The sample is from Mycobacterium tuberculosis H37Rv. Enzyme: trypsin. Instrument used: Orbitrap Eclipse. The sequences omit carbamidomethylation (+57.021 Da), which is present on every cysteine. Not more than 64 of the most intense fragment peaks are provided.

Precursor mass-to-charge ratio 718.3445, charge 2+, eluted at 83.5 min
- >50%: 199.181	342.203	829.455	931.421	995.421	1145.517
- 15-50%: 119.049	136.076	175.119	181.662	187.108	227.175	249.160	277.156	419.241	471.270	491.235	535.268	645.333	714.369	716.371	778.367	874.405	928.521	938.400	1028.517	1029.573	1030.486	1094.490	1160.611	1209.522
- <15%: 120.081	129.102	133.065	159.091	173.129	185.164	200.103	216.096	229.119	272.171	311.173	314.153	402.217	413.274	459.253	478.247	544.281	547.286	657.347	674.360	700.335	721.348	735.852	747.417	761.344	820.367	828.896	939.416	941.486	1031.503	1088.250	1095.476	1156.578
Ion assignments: 342.203: b3 | 931.421: y9-CH4SO | 995.421: y9 | 199.181: a2 | 1145.517: y11-CH4SO | 778.367: y7 | 1209.522: y11 | 535.268: y5 | 714.369: y7-CH4SO | 874.405: y8-CH4SO | 227.175: b2 | 1030.486: y10-CH4SO | 175.119: y1 | 938.400: y8 | 471.270: y5-CH4SO | 1094.490: y10 | 721.348: y6 | 657.347: y6-CH4SO | 478.247: y4 | 159.091: W immonium | 761.344: y7-NH3
Best hit: LLDVGCGWGGM[+15.9949]VR
Probability: 99%
Modifications: oxidation on M11 | Elemental formula: C61H98N18O18S2 | Monoisotopic mass: 1434.6748 Da | Explained intensity: 53% | From protein: Probable fatty acid methyltransferase Rv3720 (Rv3720, O69687) | Taxon: Mycobacterium tuberculosis | Observed mass: 1434.674 Da | Order not fixed by the main ion series: G10-V12
Probable second peptide in the scan: YLMTVIATASNPR (2+, m/z 718.88): 272.171: y2 | 277.156: b2 | 544.281: y5 | 645.333: y6 | 716.371: y7 | 829.455: y8 | 928.521: y9 | 1029.573: y10 | 1160.611: y11